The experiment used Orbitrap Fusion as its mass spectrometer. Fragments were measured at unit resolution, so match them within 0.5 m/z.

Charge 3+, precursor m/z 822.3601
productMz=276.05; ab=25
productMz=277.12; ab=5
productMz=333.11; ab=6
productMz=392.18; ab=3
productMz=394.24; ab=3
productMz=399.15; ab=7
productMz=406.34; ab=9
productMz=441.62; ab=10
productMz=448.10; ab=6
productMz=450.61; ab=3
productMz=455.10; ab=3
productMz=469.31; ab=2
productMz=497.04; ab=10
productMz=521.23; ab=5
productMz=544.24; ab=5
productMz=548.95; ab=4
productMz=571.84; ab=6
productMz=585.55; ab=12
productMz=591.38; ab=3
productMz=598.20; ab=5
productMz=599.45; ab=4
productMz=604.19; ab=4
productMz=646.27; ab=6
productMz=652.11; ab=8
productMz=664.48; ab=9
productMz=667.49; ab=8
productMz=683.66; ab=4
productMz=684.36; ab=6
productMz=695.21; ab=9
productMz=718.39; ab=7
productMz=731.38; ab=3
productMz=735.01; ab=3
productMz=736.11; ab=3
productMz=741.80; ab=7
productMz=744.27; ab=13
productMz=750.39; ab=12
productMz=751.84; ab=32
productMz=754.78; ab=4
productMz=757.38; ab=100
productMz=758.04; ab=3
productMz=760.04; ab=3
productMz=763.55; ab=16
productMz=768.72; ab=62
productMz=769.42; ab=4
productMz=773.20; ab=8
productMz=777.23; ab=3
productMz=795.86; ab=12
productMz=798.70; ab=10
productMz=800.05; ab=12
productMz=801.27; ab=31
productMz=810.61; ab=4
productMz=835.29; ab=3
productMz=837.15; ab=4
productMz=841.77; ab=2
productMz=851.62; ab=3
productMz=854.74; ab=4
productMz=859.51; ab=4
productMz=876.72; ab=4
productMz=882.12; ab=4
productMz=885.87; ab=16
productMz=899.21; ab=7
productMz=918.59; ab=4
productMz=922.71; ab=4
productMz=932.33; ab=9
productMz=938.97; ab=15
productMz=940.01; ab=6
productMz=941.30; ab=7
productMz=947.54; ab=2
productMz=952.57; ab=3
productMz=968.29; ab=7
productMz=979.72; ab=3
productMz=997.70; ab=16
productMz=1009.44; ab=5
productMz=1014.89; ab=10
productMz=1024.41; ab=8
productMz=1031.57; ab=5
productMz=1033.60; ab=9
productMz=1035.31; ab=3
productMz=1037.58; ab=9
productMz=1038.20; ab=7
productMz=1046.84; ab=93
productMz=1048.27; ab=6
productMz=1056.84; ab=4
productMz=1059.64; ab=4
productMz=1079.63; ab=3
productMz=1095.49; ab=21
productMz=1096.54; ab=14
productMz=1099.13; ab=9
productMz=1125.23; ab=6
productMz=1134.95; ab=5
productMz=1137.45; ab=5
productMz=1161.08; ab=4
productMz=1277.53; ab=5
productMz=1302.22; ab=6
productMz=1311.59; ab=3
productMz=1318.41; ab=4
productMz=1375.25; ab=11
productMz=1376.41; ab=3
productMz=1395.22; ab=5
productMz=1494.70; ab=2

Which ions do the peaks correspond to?
mz,ion
276.05,y2 +TR
750.39,y6
1099.13,y9 +M(ox)SD
1375.25,y11 +FE
885.87,y14++ +GRT(ph)
1033.60,y16++ +S(ph)E
757.38,b10++
801.27,b11++ +S
932.33,b13++ +DF
1037.58,b15++ +IV
1095.49,b16++ +D
1024.41,y16-H2O++
598.20,b4-H3PO4
406.34,b6-H3PO4++
497.04,b7-H3PO4++
751.84,b11-H3PO4++
1046.84,b16-H3PO4++
1376.41,y11 iso1

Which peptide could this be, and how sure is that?
(tmt)-GLS(ph)EGRT(ph)FEM(ox)SDFIVDTR
Est. probability: 85%
Also possible: (tmt)-GLS(ph)EGRTFEM(ox)S(ph)DFIVDTR, probability 10%

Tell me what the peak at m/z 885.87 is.
m/z 885.87 corresponds to y14++, i.e. the last 14 residues (GRTFEMSDFIVDTR), charge 2+.

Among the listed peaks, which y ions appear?
y2, y6, y9, y11, y14 and y16.

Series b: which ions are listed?
b10, b11, b13, b15 and b16.

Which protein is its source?
Filamin-B (FLNB, O75369), residues 2011 to 2028.